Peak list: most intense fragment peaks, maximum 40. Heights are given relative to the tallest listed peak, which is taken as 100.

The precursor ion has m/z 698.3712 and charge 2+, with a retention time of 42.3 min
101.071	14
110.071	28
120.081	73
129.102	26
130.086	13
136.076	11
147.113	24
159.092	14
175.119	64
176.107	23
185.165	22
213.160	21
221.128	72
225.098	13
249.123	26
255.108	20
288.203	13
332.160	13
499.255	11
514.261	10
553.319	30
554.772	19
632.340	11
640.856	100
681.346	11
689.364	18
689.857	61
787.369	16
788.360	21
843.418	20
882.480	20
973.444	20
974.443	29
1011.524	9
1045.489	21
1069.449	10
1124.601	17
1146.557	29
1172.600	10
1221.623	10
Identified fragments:
175.119  y1 +R
288.203  y2 +L
553.319  y4 +HQ
882.480  y7 +SLE
1011.524  y8 +E
1124.601  y9 +L
640.856  y10^2 +R
514.261  b4
843.418  b7 +SLE
554.772  b9^2 +HQ
1221.623  b10 +L
632.340  y10-17^2
255.108  b2-17
689.364  precursor-18^2
689.857  precursor-17^2
101.071  imm(Q)
110.071  imm(H)
ID: DRLESLEHQLR
Certainty: 99%
Elemental formula: C58H98N20O20; Calculated mass: 1394.7266 Da; Intensity explained: 47%; Protein match: Neuronal pentraxin-2 (NPTX2, P47972); Position in protein: 136-146; Protein's organism: Homo sapiens; Stretches of unproven order: S5-E7, H8-Q9

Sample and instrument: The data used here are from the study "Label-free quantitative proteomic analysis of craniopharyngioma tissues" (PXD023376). This one is from Homo sapiens. Digestion was done with trypsin. Acquisition: HCD on Q Exactive Plus.